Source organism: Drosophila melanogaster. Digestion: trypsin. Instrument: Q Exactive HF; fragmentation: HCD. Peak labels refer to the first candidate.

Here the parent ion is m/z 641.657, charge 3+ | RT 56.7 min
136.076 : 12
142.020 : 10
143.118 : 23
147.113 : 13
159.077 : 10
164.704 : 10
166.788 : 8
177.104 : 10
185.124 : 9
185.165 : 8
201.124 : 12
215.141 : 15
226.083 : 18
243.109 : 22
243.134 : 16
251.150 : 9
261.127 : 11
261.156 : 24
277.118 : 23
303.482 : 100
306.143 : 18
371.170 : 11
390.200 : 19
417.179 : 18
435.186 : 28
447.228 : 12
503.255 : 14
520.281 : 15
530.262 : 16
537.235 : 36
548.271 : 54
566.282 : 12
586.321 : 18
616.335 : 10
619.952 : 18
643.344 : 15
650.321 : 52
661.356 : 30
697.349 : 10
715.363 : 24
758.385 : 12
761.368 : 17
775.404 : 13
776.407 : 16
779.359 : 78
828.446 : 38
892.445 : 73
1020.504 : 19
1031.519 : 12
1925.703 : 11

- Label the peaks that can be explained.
  * 147.113 = y1 +K
* 261.156 = y2 +N
* 390.200 = y3 +E
* 537.235 = y4 +M(+15.99)
* 650.321 = y5 +I
* 779.359 = y6 +E
* 892.445 = y7 +L
* 1020.504 = y8 +Q
* 159.077 = b2 +TG
* 306.143 = b3 +F
* 435.186 = b4 +E
* 548.271 = b5 +L
* 661.356 = b6 +L
* 775.404 = b7 +N
* 1031.519 = b9 +QQ
* 586.321 = y5-CH4SO
* 715.363 = y6-CH4SO
* 828.446 = y7-CH4SO
* 417.179 = b4-H2O
* 530.262 = b5-H2O
* 643.344 = b6-H2O
* 520.281 = a5
* 215.141 = EL-CO internal
* 243.109 = NQ internal
* 243.134 = EL internal
* 261.127 = IM(+15.99) internal
* 277.118 = FE internal
* 371.170 = NQQ internal
* 447.228 = GFEL internal
* 503.255 = LEIM(+15.99) internal

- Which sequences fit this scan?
  TGFELLNQQLEIM(+15.99)ENK (prob. 99%)

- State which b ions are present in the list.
  b2, b3, b4, b5, b6, b7 and b9.

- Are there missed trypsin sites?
  It has none.

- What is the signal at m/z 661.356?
  The ion b6 gives the peak at m/z 661.356; it corresponds to the first 6 residues (TGFELL), charge 1+.

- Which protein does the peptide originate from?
  Glucose-6-phosphate 1-dehydrogenase (G6pd, P12646), residues 120 to 135.